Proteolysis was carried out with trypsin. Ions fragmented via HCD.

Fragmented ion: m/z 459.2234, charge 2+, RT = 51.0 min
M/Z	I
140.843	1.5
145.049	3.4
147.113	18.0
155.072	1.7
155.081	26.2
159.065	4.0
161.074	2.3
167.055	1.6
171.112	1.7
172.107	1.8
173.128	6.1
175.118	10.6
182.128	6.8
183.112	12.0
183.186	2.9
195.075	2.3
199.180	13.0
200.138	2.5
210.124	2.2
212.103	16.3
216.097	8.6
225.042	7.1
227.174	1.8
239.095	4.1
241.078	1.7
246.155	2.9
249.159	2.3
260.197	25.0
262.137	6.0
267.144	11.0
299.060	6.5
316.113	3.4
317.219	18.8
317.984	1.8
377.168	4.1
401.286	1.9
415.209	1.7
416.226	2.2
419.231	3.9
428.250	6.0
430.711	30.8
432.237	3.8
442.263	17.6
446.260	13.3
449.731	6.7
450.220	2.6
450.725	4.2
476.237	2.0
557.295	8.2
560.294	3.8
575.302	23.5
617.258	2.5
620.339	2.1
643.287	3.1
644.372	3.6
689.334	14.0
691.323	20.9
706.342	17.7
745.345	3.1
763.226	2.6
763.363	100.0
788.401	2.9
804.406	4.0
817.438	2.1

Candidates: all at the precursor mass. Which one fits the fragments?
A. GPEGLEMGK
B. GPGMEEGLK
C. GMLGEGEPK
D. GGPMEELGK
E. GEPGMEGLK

(B)

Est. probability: 99%
Identified fragments: 763.363: y7, 430.711: y8++, 155.081: b2, 260.197: y2, 575.302: y5, 317.219: y3, 147.113: y1, 706.342: y6, 212.103: b3, 446.260: y4, 557.295: y5-H2O, 428.250: y4-H2O, 316.113: internal-EEG, 450.220: precursor-H2O++, 171.112: internal-GL
Likely co-fragmented peptide: QVEQWAR, charge 2, m/z 458.74; its peaks: 175.118: y1, 246.155: y2, 432.237: y3, 560.294: y4, 689.334: y5, 788.401: y6